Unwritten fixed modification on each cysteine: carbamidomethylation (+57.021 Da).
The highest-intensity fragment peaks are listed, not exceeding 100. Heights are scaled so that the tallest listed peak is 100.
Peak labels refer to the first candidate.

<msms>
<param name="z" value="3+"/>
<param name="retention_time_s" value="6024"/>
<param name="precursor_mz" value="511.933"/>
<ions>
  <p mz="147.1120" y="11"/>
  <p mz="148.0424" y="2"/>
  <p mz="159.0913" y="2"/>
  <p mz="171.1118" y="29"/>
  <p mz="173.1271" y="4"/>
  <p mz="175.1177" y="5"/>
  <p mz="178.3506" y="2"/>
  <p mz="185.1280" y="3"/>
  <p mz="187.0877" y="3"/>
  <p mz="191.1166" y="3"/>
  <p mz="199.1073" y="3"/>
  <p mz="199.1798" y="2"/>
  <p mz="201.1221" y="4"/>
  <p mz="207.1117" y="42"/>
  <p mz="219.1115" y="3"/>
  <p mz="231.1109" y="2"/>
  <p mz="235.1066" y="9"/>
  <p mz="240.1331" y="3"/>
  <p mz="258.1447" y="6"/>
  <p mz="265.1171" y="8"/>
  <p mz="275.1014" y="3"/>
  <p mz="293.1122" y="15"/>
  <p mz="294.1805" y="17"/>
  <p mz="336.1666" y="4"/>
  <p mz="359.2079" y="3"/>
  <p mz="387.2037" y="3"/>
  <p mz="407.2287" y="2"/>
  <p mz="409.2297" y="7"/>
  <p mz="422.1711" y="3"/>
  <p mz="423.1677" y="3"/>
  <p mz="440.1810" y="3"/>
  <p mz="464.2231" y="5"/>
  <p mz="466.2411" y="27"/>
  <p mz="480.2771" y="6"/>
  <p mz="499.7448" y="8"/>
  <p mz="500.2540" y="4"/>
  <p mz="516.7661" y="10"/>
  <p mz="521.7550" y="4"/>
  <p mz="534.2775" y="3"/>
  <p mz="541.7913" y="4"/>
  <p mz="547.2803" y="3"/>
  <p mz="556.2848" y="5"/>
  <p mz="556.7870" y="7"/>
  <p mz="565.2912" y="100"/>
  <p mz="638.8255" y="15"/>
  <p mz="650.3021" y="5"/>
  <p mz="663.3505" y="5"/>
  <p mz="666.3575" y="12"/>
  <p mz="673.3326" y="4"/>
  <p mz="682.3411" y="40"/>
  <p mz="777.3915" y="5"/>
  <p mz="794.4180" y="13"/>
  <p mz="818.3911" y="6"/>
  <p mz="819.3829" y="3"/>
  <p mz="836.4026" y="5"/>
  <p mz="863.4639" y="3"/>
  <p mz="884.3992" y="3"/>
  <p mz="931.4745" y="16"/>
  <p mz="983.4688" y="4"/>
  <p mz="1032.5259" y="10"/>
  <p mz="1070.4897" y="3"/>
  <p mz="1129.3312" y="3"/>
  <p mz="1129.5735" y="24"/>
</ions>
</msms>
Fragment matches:
| m/z | ion |
|---|---|
| 147.1120 | y1 |
| 159.0913 | imm. W |
| 171.1118 | b2 |
| 173.1271 | internal-IS-CO |
| 199.1073 | internal-PT |
| 201.1221 | internal-IS |
| 207.1117 | internal-SF-CO |
| 235.1066 | internal-SF |
| 240.1331 | b3-H2O |
| 258.1447 | b3 |
| 294.1805 | y2 |
| 336.1666 | internal-PTH |
| 387.2037 | b4-H2O |
| 464.2231 | internal-PTHQ |
| 466.2411 | y7++ |
| 480.2771 | y4 |
| 516.7661 | y8++ |
| 556.2848 | y9-H2O++ |
| 556.7870 | y9-H2O++ isotope |
| 565.2912 | y9++ |
| 638.8255 | y10++ |
| 650.3021 | internal-PTHQW |
| 666.3575 | y5 |
| 673.3326 | y11-H2O++ |
| 682.3411 | y11++ |
| 777.3915 | y6-NH3 |
| 794.4180 | y6 |
| 931.4745 | y7 |
| 1032.5259 | y8 |
| 1129.5735 | y9 |
Sequences that fit:
  GISFPTHQWSVFK [confident]
Modified residues: none
Chemical formula: C74H104N18O18
Bond coverage: 10 of 12
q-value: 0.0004
Neutral mass: 1532.777 Da

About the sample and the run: The sample was prepared from Arabidopsis thaliana. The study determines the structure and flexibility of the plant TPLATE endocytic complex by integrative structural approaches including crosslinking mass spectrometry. Protease: trypsin.